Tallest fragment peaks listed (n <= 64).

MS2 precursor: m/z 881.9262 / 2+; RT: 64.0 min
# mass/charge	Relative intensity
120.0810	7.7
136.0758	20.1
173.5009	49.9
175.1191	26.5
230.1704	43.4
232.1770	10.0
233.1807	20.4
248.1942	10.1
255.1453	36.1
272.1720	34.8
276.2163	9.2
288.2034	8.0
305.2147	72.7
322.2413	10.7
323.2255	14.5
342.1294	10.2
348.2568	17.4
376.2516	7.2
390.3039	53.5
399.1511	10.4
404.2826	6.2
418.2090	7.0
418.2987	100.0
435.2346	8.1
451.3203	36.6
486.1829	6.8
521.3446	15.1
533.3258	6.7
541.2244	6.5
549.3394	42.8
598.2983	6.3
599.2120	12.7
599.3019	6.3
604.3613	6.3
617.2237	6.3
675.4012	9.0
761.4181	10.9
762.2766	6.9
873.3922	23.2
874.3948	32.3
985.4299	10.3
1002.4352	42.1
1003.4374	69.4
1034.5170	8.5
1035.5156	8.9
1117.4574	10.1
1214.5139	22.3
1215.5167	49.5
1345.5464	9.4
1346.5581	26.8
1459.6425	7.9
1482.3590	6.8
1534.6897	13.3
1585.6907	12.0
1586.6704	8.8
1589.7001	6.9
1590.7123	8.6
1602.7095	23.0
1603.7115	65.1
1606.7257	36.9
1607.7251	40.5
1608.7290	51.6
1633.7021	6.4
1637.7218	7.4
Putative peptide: (tmtpro)-LMPDEGSMYYPR [99%]
Modified residues: a TMTpro tag on the N-terminus
Precursor error: -0.7 ppm
Explained intensity: 43%
Bond coverage: 10 of 11
Protein: Ganglioside-induced differentiation-associated protein 1 (Gdap1, D4A5X7)
Organism: Rattus norvegicus
Precursor neutral mass: 1761.838 Da
Residues the ladder does not order: G6-S7
Marked peaks: y1 (175.1191) | y2 (272.1720) | y3 (435.2346) | y4 (598.2983) | y7 (873.3922) | y8 (1002.4352) | y9 (1117.4574) | y10 (1214.5139) | y11 (1345.5464) | b1 (418.2987) | b2 (549.3394) | b4 (761.4181) | b7 (1034.5170) | y2-17 (255.1453) | y3-17 (418.2090) | a1 (390.3039) | a2 (521.3446) | int PDE (342.1294) | int PDEG (399.1511) | int PDEGS (486.1829) | int PDEGSM (617.2237) | imm. Y (136.0758) | intact tag (305.2147) | b7 isotope (1035.5156)

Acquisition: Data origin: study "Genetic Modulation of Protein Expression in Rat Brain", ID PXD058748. The sample was prepared from Rattus norvegicus. The sample: material: whole brain. The protein sample was treated with trypsin for digestion. Instrument: Orbitrap Fusion, HCD.